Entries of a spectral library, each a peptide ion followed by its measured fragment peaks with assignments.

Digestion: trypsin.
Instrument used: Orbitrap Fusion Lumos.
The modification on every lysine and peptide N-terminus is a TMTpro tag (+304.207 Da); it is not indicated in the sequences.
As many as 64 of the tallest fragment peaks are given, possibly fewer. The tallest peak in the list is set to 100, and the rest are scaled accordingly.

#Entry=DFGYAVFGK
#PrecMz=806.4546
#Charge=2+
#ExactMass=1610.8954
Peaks
226.822 = 91
230.170 = 28
233.181 = 18
235.107 = 5 YA internal
303.672 = 5
305.215 = 28 intact tag
323.225 = 7
376.251 = 5
380.240 = 6
388.291 = 5
418.298 = 17
420.242 = 75 b1
451.321 = 45 y1
494.274 = 6
508.342 = 71 y2
521.668 = 6
533.436 = 5
538.263 = 7
539.315 = 9 a2
567.309 = 21 b2
602.416 = 9
624.330 = 29 b3
655.411 = 96 y3
705.449 = 6
745.455 = 8
754.477 = 39 y4
759.400 = 30 a4
787.394 = 54 b4
797.445 = 8 prec-H2O(2+)
818.414 = 16
825.512 = 35 y5
830.439 = 8 a5
858.432 = 100 b5
879.253 = 5
888.453 = 6
929.507 = 14 a6
957.503 = 85 b6
988.573 = 8 y6
1031.534 = 10
1035.538 = 10
1045.600 = 21 y7
1076.569 = 8 a7
1104.569 = 41 b7
1161.586 = 13 b8
1179.593 = 6
1192.667 = 23 y8
1307.705 = 10
1379.732 = 13
1382.743 = 12
1432.747 = 9
1433.742 = 11
1436.751 = 7
1450.769 = 95
1454.771 = 66
1456.785 = 34
Estimated confidence: very strong

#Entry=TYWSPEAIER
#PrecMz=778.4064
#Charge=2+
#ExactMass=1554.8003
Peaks
175.118 = 18 y1
226.815 = 26
226.831 = 15
227.102 = 8
230.169 = 8
233.180 = 3
257.631 = 2
269.124 = 6
287.134 = 6 y2-NH3
298.137 = 13 PEA internal
304.161 = 3 y2
305.214 = 9 intact tag
375.230 = 3
378.267 = 4 a1
383.227 = 4
385.172 = 4 SPEA internal
388.284 = 2
406.261 = 18 b1
417.245 = 3 y3
421.722 = 2
451.319 = 6
477.111 = 3
488.280 = 31 y4
534.768 = 3
541.329 = 3 a2
569.324 = 12 b2
627.301 = 2
637.849 = 2
676.706 = 2
677.958 = 2
697.350 = 8 y6-NH3
713.375 = 2
714.375 = 16 y6
727.407 = 7 a3
745.476 = 4
755.400 = 16 b3
756.394 = 5
763.400 = 3
769.401 = 8 prec-H2O(2+)
801.410 = 17 y7
814.442 = 3 a4
824.423 = 6 b4-H2O
842.437 = 28 b4
987.482 = 15 y8
1068.529 = 12 b6
1139.563 = 17 b7
1150.548 = 22 y9
1208.114 = 2
1251.600 = 8
1252.629 = 4
1326.644 = 11
1377.640 = 14
1381.675 = 8 b9
1383.659 = 14
1394.667 = 100
1398.674 = 55
1400.685 = 96
1422.667 = 8
1423.652 = 3
1426.670 = 4
1428.659 = 3
1429.684 = 6
Estimated confidence: very strong

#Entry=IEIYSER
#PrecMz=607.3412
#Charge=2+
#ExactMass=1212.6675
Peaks
175.119 = 29 y1
217.081 = 4
221.084 = 14
225.043 = 27
226.810 = 4
226.826 = 17
230.169 = 6
239.094 = 30
282.144 = 4
295.103 = 4
299.061 = 18
304.160 = 4 y2
305.215 = 7 intact tag
355.070 = 2
356.155 = 3
359.027 = 2
374.166 = 8 y3-NH3
388.287 = 3
390.303 = 6 a1
391.193 = 5 y3
418.298 = 14 b1
451.319 = 19
477.300 = 4
521.288 = 17
522.356 = 15
537.230 = 8 y4-NH3
547.341 = 28 b2
554.256 = 5 y4
598.335 = 6 prec-H2O(2+)
623.403 = 11
634.373 = 23
660.424 = 28 b3
667.338 = 25 y5
724.453 = 6
725.454 = 7
735.439 = 4
765.414 = 5
766.415 = 6
767.413 = 8
776.447 = 4
777.450 = 4
796.381 = 13 y6
821.505 = 3
822.509 = 5
823.491 = 11 b4
879.434 = 2
892.509 = 4 b5-H2O
894.458 = 4
895.459 = 6
896.456 = 11
909.465 = 4
910.520 = 6 b5
966.488 = 2
979.502 = 3
981.501 = 7
984.509 = 7
997.507 = 4
1035.512 = 22
1041.532 = 17
1052.536 = 100
1056.547 = 26
1057.552 = 37
1058.553 = 88
1080.531 = 11
Estimated confidence: very strong

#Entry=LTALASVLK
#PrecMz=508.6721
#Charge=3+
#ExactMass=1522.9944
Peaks
226.818 = 35
226.833 = 4
230.169 = 14
233.178 = 7
240.133 = 2
254.149 = 6
279.177 = 3
282.706 = 2 y2(2+)
286.689 = 9
295.694 = 4
305.213 = 12 intact tag
311.735 = 2
323.223 = 2
338.239 = 1
352.236 = 11
387.755 = 3
388.288 = 4
390.302 = 4 a1
418.297 = 14 b1
422.265 = 5
431.271 = 3
450.318 = 4
451.319 = 74 y1
452.282 = 5
475.317 = 3
489.331 = 3
490.331 = 5
501.334 = 6 b2-H2O
519.346 = 16 b2
564.402 = 80 y2
572.372 = 7 b3-H2O
589.380 = 5
590.382 = 100 b3
602.416 = 4
663.473 = 9 y3
675.471 = 6 a4
703.465 = 45 b4
745.384 = 3
750.500 = 10 y4
758.483 = 2
774.502 = 17 b5
821.539 = 2 y5
843.522 = 41 b6-H2O
843.622 = 2
861.534 = 14 b6
954.102 = 2
1155.758 = 2
Estimated confidence: very strong

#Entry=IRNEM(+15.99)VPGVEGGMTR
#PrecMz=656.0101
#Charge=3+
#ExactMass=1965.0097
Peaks
186.033 = 11
226.813 = 9
226.829 = 10
230.169 = 3
259.139 = 5 y2-NH3
262.150 = 9
305.212 = 3 intact tag
315.074 = 7
323.224 = 9
330.727 = 3
388.287 = 4
395.249 = 11
409.245 = 9 b4(2+)
444.116 = 8
450.762 = 5
451.319 = 17
452.221 = 11 y9(2+)
452.282 = 7
473.292 = 15
482.762 = 6 b5(2+)
486.300 = 6
500.299 = 4
502.243 = 3
508.340 = 4
516.240 = 5
518.300 = 7
521.249 = 14 y5
550.386 = 6
565.361 = 8
565.777 = 3
588.366 = 4
605.996 = 7
634.345 = 5
634.676 = 100 prec-CH4SO(3+)
650.288 = 6 y6
709.262 = 2
735.464 = 3
745.370 = 3
745.444 = 2
748.411 = 6
761.971 = 3
780.411 = 10 b12(2+)
806.381 = 7 y8
870.944 = 25
871.442 = 36
872.945 = 15
873.951 = 17
874.452 = 20
885.440 = 7
902.940 = 10
903.434 = 41 y9
905.453 = 4
905.947 = 7
971.599 = 4
999.587 = 5 b6-CH4SO
1064.430 = 2
1085.537 = 3 y11-CH4SO
1149.537 = 5 y11
1149.669 = 3
1150.555 = 3
1151.551 = 4
1152.557 = 6
1154.576 = 3
1546.077 = 3
Estimated confidence: very strong